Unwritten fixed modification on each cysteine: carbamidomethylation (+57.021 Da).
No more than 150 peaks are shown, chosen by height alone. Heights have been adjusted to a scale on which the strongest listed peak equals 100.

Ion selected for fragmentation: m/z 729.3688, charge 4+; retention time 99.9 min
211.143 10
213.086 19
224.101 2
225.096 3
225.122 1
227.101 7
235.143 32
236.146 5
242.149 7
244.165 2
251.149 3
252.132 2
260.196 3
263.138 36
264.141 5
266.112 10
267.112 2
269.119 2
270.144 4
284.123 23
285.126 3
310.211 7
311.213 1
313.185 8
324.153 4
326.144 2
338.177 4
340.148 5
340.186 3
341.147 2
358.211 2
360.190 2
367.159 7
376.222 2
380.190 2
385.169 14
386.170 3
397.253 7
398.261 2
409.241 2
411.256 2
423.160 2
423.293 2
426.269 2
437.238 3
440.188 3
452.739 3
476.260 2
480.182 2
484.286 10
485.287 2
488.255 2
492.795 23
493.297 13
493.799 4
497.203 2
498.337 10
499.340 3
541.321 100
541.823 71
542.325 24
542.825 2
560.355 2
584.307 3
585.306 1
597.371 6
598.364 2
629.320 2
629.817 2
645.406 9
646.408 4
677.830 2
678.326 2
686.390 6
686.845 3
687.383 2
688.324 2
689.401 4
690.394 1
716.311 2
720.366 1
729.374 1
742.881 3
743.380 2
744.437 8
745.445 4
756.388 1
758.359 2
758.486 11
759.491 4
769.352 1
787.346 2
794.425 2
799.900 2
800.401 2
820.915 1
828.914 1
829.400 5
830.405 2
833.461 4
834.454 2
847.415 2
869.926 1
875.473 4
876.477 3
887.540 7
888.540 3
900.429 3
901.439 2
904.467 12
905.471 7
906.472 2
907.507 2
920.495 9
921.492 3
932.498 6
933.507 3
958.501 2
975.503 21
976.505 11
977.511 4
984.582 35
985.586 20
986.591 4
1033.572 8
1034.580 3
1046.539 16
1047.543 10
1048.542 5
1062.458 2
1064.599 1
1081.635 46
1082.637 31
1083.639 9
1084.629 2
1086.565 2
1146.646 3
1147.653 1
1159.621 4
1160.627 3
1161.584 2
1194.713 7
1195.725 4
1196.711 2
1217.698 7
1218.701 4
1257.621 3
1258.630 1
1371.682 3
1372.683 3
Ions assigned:
b2: 213.086
int. PAT-H2O: 252.132
y2: 260.196
b3-H2O: 266.112
int. PAT: 270.144
b3: 284.123
b3 iso1: 285.126
int. PLV: 310.211
int. PLV iso1: 311.213
int. GPGN: 326.144
b4-H2O: 367.159
int. IHE: 380.190
b4: 385.169
b4 iso1: 386.170
y3: 397.253
int. TPLV: 411.256
int. PLVI: 423.293
int. PGNGN: 440.188
y7^2+: 452.739
y4: 484.286
y4 iso1: 485.287
y8^2+: 488.255
int. PLVIH: 560.355
y5: 597.371
y6: 744.437
y6 iso1: 745.445
y15^2+: 799.900
y15^2+ iso1: 800.401
y7: 904.467
y7 iso1: 905.471
y7 iso2: 906.472
y8: 975.503
y8 iso1: 976.505
y8 iso2: 977.511
y9: 1046.539
y9 iso1: 1047.543
y9 iso2: 1048.542
y10: 1159.621
y10 iso1: 1160.627
What it could be:
#1 DPATPLVIHEWGPGNGNLAACFLSHLK - 99%
Theoretical neutral mass: 2913.4596 Da; Explained intensity: 24%; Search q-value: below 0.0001; Protein match: Uncharacterized protein (NITMOv2_4428, A0A0K2GIL4); Protein positions: 87-113; Precursor neutral mass: 2913.446 Da; Order not fixed by the main ion series: D1-P2, P5-G12, P13-N17, L26-K27
Likely co-fragmented peptide: YVLPPEIFPILR (2+), giving b2 263.138, b3 376.222, y4 498.337, y5 645.406, y6 758.486, y8 984.582, y9 1081.635, y10 1194.713

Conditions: The sample analysed here came from Nitrospira moscoviensis. The proteins were cleaved with trypsin. These spectra were measured on Q Exactive.